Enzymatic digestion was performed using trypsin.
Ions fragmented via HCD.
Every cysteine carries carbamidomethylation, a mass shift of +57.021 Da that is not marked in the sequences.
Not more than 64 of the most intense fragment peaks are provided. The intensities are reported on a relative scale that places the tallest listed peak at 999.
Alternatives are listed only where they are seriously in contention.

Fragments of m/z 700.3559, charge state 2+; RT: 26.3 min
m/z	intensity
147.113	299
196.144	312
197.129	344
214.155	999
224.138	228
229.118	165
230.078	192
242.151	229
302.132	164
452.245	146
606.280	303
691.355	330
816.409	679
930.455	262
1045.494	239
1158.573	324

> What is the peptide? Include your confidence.
1. QIIDNPINTDEK (high, 99%)

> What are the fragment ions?
y1 +K (147.113) | y5 (606.280) | y7 +PI (816.409) | y8 +N (930.455) | y9 +D (1045.494) | y10 +I (1158.573) | b2 +QI (242.151) | b2-H2O (224.138) | b4-H2O (452.245) | a2 (214.155) | precursor-H2O²⁺ (691.355) | int. ID (229.118) | int. DN (230.078)

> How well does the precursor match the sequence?
Compared with the calculated m/z (700.3568), the error amounts to -1.3 ppm.

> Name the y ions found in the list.
y1, y5, y7, y8, y9 and y10.

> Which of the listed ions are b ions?
b2.